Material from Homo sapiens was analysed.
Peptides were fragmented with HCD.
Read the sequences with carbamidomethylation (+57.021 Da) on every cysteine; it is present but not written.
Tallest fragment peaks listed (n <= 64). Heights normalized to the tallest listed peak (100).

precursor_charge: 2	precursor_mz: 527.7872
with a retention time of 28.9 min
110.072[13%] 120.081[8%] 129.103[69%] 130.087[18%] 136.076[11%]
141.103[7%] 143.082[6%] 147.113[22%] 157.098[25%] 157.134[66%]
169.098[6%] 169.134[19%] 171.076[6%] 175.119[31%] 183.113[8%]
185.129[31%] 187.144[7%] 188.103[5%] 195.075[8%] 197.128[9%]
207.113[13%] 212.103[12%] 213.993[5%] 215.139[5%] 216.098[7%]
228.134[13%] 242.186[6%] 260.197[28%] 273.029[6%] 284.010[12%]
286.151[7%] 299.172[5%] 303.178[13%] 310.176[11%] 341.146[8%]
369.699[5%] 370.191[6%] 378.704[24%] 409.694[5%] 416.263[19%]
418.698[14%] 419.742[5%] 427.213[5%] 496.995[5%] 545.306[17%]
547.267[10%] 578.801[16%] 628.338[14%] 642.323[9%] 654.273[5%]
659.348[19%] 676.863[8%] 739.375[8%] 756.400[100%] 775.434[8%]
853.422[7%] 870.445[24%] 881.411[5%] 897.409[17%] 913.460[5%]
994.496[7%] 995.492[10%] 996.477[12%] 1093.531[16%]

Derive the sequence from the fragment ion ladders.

The precursor is at m/z 527.7872, its charge is 2+, and its neutral mass is 1053.560 Da.

y ladder from the C-terminus, baseline water + proton = 19.018:
y1 175.119: +156.101 = R
y2 303.178: +128.059 = Q
y3 416.263: +113.085 = L/I
y4 545.306: +129.043 = E
y5 659.348: +114.042 = N
y6 756.400: +97.052 = P
y7 870.445: +114.045 = N
Difference between MH+ and the last y ion: 184.12 = a gap that could be A + L/I

Take a proton (1.007) as the start and read the b series from the N-terminus:
b2 185.129: +184.122 = a gap that could be A + L/I
b3 299.172: +114.043 = N

These steps get as far as (184.122 Da)NPNELQR, leaving the gaps open. L = Leu or Ile.

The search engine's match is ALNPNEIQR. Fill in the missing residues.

184.122 Da is AL, whose residues add up to 184.121.
Calculated mass 1053.557 Da; observed 1053.560 Da.

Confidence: 99%
Assigned peaks: [(756.400, "y6"), (157.134, "a2"), (175.119, "y1"), (185.129, "b2"), (378.704, "y6^2"), (870.445, "y7"), (659.348, "y5"), (416.263, "y3"), (545.306, "y4"), (228.134, "int(LN)"), (303.178, "y2"), (212.103, "int(NP)"), (642.323, "y5-NH3"), (739.375, "y6-NH3"), (341.146, "int(PNE)"), (853.422, "y7-NH3"), (286.151, "y2-NH3"), (370.191, "y6-NH3^2"), (369.699, "y6-H2O^2"), (427.213, "y7-NH3^2"), (299.172, "b3")]